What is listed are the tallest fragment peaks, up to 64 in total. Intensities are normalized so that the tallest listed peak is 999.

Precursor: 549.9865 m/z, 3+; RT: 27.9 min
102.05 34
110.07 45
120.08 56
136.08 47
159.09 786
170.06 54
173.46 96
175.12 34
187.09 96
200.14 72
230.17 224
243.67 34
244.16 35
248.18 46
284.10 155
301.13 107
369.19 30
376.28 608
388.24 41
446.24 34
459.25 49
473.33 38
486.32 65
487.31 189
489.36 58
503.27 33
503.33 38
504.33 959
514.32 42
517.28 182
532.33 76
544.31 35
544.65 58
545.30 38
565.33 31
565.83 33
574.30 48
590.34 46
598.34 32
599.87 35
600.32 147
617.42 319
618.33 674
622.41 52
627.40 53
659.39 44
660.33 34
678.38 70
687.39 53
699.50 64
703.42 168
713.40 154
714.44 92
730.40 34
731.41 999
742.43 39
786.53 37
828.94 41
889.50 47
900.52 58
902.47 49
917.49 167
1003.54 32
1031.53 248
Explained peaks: 376.28 (y1) | 504.33 (y2) | 617.42 (y3) | 388.24 (b2) | 517.28 (b3) | 618.33 (b4) | 731.41 (b5) | 917.49 (b6) | 1031.53 (b7) | 486.32 (y2-H2O) | 487.31 (y2-NH3) | 244.16 (y2-NH3++) | 714.44 (y4-NH3) | 900.52 (y5-NH3) | 600.32 (b4-H2O) | 713.40 (b5-H2O) | 590.34 (a4) | 703.42 (a5) | 889.50 (a6) | 1003.54 (a7) | 544.31 (prec-NH3+++) | 301.13 (internal WN) | 102.05 (imm E) | 159.09 (imm W) | 230.17 (whole tag) | 544.65 (prec-NH3+++ M+1)
Peptide call: [TMT6plex]-SAETLWNIQK[TMT6plex]
Confidence: 99%
Elemental formula: C69[13C]8H124N16[15N]2O21
Monoisotopic mass: 1646.9398 Da
Intensity explained: 77%
Precursor neutral mass: 1646.938 Da

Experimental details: organism=Homo sapiens. The sample: material: sperm from semen; clinical group: normal. The protein sample was treated with trypsin for digestion. Recorded with HCD fragmentation (instrument: Orbitrap Fusion).